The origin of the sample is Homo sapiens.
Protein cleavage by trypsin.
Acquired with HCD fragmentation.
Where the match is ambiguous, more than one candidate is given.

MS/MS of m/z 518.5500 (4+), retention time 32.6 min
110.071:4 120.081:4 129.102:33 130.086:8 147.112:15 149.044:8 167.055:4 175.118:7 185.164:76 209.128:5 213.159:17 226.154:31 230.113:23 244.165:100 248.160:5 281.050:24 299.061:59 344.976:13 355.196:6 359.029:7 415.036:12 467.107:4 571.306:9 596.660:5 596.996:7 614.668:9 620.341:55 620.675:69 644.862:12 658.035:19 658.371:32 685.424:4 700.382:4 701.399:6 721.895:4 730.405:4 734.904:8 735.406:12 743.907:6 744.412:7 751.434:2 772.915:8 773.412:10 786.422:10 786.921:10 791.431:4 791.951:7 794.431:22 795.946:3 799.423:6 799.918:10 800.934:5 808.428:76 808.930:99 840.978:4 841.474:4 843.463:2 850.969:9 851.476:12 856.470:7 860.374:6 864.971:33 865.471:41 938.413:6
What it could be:
1. VLASKTARRIFQEPTEPK - 90%
PTMs: none | Chemical formula: C92H155N27O27 | Theoretical neutral mass: 2070.1586 Da | Explained intensity: 46% | Species: Homo sapiens | Measured neutral mass: 2070.171 Da
Interpreted peaks: y1 147.112, y2 244.165, y5 571.306, y13++ 786.921, y14++ 850.969, y15+++ 596.660, y16+++ 620.341, y17+++ 658.035, b2 213.159, y1-H2O 129.102, y1-NH3 130.086, y2-H2O 226.154, y3-H2O 355.196, b15-H2O++ 840.978, b15-NH3++ 841.474, a2 185.164, imm. F 120.081, y15+++ iso1 596.996, y16+++ iso1 620.675, y17+++ iso1 658.371, y14++ iso1 851.476